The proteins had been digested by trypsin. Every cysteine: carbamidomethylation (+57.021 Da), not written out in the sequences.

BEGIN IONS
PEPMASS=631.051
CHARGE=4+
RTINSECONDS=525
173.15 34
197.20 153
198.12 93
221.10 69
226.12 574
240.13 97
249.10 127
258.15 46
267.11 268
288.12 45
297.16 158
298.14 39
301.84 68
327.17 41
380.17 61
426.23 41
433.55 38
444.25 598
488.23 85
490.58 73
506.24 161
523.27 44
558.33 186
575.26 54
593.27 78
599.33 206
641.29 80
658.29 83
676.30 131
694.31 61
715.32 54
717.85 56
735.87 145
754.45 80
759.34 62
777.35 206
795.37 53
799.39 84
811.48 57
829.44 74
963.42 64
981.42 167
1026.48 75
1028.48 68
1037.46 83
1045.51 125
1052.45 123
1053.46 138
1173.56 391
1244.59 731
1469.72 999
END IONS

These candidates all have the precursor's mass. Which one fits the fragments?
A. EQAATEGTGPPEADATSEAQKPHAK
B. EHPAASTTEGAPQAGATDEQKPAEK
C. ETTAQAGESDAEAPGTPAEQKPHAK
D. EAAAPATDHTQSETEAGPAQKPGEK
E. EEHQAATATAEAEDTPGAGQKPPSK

Answer: B
Ion matches (b and y): 0 for A, 17 for B, 0 for C, 1 for D and 0 for E.

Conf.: confident
What each peak is: 1469.72 -> y14+ | 1244.59 -> y12+ | 444.25 -> y4+ | 226.12 -> int PQ | 1173.56 -> y11+ | 267.11 -> b2+ | 777.35 -> b8-H2O+ | 981.42 -> b10+ | 506.24 -> b5+ | 297.16 -> int APQ | 1053.46 -> b11+ isotope | 676.30 -> b7-H2O+ | 249.10 -> b2-H2O+ | 1045.51 -> y9+ | 1052.45 -> b11+ | 240.13 -> int PAA | 198.12 -> int PQ-CO | 488.23 -> b5-H2O+ | 799.39 -> y16++ | 593.27 -> b6+ | 829.44 -> y7+ | 490.58 -> y14+++ | 1028.48 -> y9-NH3+ | 963.42 -> b10-H2O+ | 694.31 -> b7+ | 575.26 -> b12++ | 795.37 -> b8+ | 258.15 -> y2-H2O+ | 288.12 -> int TEG | 523.27 -> y9++ | 327.17 -> int PAAS | 426.23 -> y4-H2O+ | 298.14 -> int PAE